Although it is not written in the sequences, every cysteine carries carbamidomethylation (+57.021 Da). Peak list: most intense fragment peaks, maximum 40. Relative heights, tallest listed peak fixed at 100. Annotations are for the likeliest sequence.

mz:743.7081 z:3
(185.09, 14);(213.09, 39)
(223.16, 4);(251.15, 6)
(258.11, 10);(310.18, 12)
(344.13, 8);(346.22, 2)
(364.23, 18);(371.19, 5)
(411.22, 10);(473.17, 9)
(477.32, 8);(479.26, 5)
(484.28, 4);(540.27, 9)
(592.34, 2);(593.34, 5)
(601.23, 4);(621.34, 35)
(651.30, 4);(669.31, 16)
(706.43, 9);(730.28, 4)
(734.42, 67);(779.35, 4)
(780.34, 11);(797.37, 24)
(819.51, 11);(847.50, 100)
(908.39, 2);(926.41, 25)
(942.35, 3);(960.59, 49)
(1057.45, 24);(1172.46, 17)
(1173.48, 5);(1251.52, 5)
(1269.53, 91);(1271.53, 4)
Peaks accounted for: 310.18 y(2) +YK; 411.22 y(3) +T; 540.27 y(4) +E; 669.31 y(5) +E; 797.37 y(6) +Q; 926.41 y(7) +E; 1057.45 y(8) +M; 1269.53 y(10) +PD; 258.11 b(3) +AAD; 371.19 b(4) +I; 484.28 b(5) +I; 621.34 b(6) +H; 734.42 b(7) +I; 847.50 b(8) +L; 960.59 b(9) +I; 651.30 y(5)-H2O; 779.35 y(6)-H2O; 780.34 y(6)-NH3; 908.39 y(7)-H2O; 1251.52 y(10)-H2O; 593.34 a(6); 706.43 a(7); 819.51 a(8); 185.09 internal-PD-CO; 213.09 internal-PD; 223.16 internal-IH-CO; 251.15 internal-IH; 344.13 internal-PDM; 364.23 internal-IIH; 473.17 internal-PDME; 477.32 internal-IIHI; 479.26 internal-DIIH; 601.23 internal-PDMEQ; 730.28 internal-PDMEQE
Assignment: AADIIHILIPDMEQEETYK
Confidence in the match: secure, 99%
Not ruled out: none
Modified residues: none; Calculated monoisotopic mass: 2228.1035 Da; Mass error: -0.5 ppm; Intensity explained: 95%; Source protein: Ketol-acid reductoisomerase (NADP(+)) (ilvC, A0A060HPS6); Protein's organism: Nitrososphaera viennensis; Order not shown by the fragments: A1-D3, P10-D11, Y18-K19

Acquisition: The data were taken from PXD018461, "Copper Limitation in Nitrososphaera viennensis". In terms of species, the sample is from Nitrososphaera viennensis EN76. Sample details: strain: EN76; material: cells; treatment: copper limitation (TETA chelator); time: 13 days; extract: TRIzol protein extract. Proteins were cut into peptides with trypsin. The peptides were measured on Q Exactive Plus. Fragment m/z values are singly charged equivalents where a charge could be assigned, and as recorded otherwise.